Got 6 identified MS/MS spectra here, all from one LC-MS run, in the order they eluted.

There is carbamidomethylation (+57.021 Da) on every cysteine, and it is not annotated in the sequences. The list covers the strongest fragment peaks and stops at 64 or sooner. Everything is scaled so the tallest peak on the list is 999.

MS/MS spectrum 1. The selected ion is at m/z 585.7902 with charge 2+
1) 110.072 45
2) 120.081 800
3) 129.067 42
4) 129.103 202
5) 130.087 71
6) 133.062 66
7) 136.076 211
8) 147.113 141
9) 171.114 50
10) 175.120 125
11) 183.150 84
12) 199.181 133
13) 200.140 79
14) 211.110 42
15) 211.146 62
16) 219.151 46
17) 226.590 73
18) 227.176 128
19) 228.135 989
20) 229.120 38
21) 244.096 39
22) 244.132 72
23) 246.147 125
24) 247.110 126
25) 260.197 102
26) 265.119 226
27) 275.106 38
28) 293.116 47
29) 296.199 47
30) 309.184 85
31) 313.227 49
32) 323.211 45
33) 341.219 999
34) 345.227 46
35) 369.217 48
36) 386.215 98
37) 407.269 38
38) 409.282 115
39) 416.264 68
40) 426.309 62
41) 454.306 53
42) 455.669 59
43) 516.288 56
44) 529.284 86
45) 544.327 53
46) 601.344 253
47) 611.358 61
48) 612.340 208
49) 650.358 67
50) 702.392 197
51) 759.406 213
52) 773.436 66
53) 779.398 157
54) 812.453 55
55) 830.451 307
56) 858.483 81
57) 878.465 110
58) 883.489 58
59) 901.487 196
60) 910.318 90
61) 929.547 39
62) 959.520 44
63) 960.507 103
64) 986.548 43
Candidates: {"EYVENEFLK": 0.99}
Calculated mass: 1169.5605 Da | Explained intensity: 26% | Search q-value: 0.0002 | Residues whose order the peaks leave open: E1-Y2, N5-E6
Identified fragments: imm. F 120.08; y1-H2O 129.10; y1-NH3 130.09; imm. Y 136.08; y1 147.11; y2 260.20; a2 265.12; b2-H2O 275.11; b2 293.12; y3 407.27; y5 650.36; y6 779.40; y7 878.47

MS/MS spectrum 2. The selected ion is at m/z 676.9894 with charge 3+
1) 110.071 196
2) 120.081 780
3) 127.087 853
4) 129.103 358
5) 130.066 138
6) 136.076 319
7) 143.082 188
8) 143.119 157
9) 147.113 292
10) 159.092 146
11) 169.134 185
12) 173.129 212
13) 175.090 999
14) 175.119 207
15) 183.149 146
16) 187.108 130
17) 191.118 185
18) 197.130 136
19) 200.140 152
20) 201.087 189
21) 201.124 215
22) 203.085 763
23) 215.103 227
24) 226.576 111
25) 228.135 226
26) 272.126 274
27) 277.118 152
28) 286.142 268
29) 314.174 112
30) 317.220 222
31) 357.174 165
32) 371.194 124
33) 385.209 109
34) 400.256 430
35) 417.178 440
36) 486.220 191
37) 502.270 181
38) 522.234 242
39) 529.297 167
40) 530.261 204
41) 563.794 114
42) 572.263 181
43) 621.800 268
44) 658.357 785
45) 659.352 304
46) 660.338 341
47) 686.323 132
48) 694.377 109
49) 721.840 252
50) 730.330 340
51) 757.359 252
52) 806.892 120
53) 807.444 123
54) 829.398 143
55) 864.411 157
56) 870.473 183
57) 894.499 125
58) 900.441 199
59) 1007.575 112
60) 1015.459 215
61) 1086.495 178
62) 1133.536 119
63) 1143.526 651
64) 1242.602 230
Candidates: {"AMVDVAAEVGADAVAHGCTGK": 0.99}
Calculated mass: 2027.9405 Da | Explained intensity: 48% | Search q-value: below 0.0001 | Residues whose order the peaks leave open: A1-M2, A15-H16, G17-G20
Identified fragments: imm. H 110.07; y1-H2O 129.10; y1 147.11; a2 175.09; y2-NH3 187.11; b2 203.09; int. VGA 228.14; int. AAE 272.13; int. DVA 286.14; int. VDV 314.17; int. VAAE 371.19; int. VDVA 385.21; b4 417.18; y5 522.23; y12 2+ 572.26; y13 2+ 621.80; y14 2+ 686.32; y15 2+ 721.84; y7 730.33; y16 2+ 757.36; y17 2+ 806.89; y8 829.40; y18 2+ 864.41; y9 900.44; y10 1015.46; y11 1086.50; y12 1143.53; y13 1242.60

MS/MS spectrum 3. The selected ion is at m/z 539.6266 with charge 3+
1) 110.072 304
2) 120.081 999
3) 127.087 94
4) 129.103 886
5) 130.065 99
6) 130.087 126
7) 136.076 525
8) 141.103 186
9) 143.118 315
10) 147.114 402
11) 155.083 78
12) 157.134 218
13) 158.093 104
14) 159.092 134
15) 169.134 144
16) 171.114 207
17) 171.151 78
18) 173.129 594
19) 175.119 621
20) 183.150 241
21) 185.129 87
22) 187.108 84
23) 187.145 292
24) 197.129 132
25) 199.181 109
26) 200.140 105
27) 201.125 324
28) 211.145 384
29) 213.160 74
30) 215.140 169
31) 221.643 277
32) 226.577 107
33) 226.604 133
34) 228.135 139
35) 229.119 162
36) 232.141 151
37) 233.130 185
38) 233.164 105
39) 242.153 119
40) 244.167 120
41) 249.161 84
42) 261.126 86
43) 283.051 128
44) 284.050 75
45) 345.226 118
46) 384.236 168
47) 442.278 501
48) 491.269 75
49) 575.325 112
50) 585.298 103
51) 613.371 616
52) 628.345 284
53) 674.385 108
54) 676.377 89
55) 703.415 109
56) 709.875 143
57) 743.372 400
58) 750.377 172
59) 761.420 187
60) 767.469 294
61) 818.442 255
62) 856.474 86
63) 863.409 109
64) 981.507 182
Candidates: {"KAFIDVSIDGEPIGR": 0.99}
Calculated mass: 1615.8570 Da | Explained intensity: 28% | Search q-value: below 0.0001 | Residues whose order the peaks leave open: K1-A2, F3-D5, G10-E11
Identified fragments: imm. F 120.08; y1-NH3 158.09; y1 175.12; b2 200.14; y4 2+ 221.64; y2 232.14; y3 345.23; y4 442.28; b5 575.33; y6 628.35; b6 674.39; y7 743.37; b7 761.42

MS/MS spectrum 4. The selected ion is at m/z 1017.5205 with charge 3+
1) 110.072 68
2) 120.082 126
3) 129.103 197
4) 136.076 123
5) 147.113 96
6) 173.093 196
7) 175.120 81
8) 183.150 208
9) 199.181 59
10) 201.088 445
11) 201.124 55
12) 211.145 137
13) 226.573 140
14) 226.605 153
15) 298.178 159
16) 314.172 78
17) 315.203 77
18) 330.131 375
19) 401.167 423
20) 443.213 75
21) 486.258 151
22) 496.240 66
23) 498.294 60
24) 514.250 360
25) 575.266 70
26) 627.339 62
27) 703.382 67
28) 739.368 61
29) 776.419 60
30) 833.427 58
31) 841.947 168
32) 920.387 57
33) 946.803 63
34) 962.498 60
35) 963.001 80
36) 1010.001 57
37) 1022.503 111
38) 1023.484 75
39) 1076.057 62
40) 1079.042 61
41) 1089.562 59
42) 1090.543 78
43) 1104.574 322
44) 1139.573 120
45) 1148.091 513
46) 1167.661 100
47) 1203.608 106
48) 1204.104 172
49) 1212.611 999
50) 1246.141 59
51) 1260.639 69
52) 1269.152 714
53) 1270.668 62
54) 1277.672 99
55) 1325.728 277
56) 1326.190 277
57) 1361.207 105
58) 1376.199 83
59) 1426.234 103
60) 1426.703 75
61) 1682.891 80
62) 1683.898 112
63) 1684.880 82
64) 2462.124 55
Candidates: {"AEEALIESGLNYAIVRPGGMERPTDAYK": 0.90}
Calculated mass: 3049.5179 Da | Explained intensity: 63% | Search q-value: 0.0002 | Residues whose order the peaks leave open: A1-E2, L10-N11, Y12-V15, R16-T24, D25-Y27
Identified fragments: y1-H2O 129.10; imm. Y 136.08; y1 147.11; a2 173.09; b2 201.09; int. EAL 314.17; b3 330.13; b4 401.17; int. EEAL 443.21; a5 486.26; y4 496.24; b5 514.25; y10-H2O 2+ 575.27; b6 627.34; y13 2+ 739.37; y7-NH3 833.43; y17 2+ 962.50; y17 2+ 13C 963.00; y19 2+ 1076.06; y20 2+ 1104.57; y21-NH3 2+ 1139.57; y21 2+ 1148.09; y22-H2O 2+ 1203.61; y22-NH3 2+ 1204.10; y22 2+ 1212.61; y23-NH3 2+ 1260.64; y23 2+ 1269.15; y25 2+ 1361.21

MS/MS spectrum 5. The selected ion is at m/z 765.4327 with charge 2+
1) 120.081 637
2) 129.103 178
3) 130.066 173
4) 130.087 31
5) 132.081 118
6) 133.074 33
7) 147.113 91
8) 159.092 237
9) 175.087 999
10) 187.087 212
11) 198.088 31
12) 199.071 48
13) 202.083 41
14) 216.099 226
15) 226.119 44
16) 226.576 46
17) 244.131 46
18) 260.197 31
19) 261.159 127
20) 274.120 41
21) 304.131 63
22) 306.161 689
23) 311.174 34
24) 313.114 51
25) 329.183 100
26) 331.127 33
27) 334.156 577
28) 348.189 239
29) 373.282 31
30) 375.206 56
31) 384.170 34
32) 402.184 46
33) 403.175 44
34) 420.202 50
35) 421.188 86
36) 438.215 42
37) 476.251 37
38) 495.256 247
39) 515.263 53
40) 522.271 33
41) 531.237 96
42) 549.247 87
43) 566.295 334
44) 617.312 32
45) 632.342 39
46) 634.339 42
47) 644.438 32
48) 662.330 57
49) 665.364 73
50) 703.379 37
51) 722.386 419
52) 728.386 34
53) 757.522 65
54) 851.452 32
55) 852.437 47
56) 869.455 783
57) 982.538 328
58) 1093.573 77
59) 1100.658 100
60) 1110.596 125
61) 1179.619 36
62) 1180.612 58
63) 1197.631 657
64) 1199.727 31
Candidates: {"GGSEVDDILTAVIIK": 0.90}
Calculated mass: 1528.8348 Da | Explained intensity: 7% | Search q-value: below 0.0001 | Residues whose order the peaks leave open: G1-S3, D6-I8, T10-V12
Identified fragments: y1-H2O 129.10; y1-NH3 130.09; y1 147.11; b3 202.08; y2 260.20; b4-H2O 313.11; b4 331.13; y3 373.28; y6 644.44; y7 757.52; y10 1100.66; y11 1199.73
Probably co-isolated: FWSQIFGVAFSNK [z=2] - y2 261.16; b2 334.16; y3 348.19; b3 421.19; y4 495.26; b4 549.25; y5 566.30; b5 662.33; y6 665.36; y7 722.39; y8 869.46; y9 982.54; y10 1110.60; y11 1197.63

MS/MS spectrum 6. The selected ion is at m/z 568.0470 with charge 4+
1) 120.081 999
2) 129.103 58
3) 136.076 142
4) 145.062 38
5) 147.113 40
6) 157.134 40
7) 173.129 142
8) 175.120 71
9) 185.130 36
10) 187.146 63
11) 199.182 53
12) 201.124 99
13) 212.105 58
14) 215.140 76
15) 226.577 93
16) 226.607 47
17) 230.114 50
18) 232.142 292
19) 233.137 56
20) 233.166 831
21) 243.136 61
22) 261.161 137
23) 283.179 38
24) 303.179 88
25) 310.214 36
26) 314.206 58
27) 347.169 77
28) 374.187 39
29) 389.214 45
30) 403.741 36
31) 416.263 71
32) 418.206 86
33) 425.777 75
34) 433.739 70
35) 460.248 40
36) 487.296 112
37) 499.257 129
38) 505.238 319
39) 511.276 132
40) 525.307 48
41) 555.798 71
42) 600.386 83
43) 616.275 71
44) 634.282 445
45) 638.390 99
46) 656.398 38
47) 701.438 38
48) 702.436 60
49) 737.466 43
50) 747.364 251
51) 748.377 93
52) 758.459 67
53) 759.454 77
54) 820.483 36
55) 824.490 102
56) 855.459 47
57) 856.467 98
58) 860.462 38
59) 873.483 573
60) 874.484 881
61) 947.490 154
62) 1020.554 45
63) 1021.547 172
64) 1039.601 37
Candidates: {"HSRLAMVAMLIFYFEAGQGK": 0.90}
Calculated mass: 2268.1548 Da | Explained intensity: 19% | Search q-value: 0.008 | Residues whose order the peaks leave open: H1-A8, I11-E15, G17-G19
Identified fragments: imm. F 120.08; y1-H2O 129.10; imm. Y 136.08; y1 147.11; y4 389.21; b8 2+ 433.74; y5 460.25; b9 2+ 499.26; b10 2+ 555.80
Probably co-isolated: AGTVLTLVSLLESADGR [z=3] - y1 175.12; b3 230.11; y2 232.14; y3 347.17; y4 418.21; y5 505.24; y6 634.28; b7 656.40; y7 747.36

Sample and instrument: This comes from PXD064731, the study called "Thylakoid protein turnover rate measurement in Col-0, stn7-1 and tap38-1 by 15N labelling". The analysed material came from Arabidopsis thaliana. The study asks how state transitions affect thylakoid protein turnover in Arabidopsis. In vivo 15N labelling was used to measure turnover rates in wild type Col-0 and in stn7-1 and tap38-1 knockout mutants, which are locked in State I and State II respectively. Only two wild-type runs, at labelling time points T0 and T1, are present here. Sample conditions: strain: Col-0; genotype: wild type; treatment: 15N metabolic labelling. Protein cleavage by trypsin. Instrument: Orbitrap Exploris 240, HCD.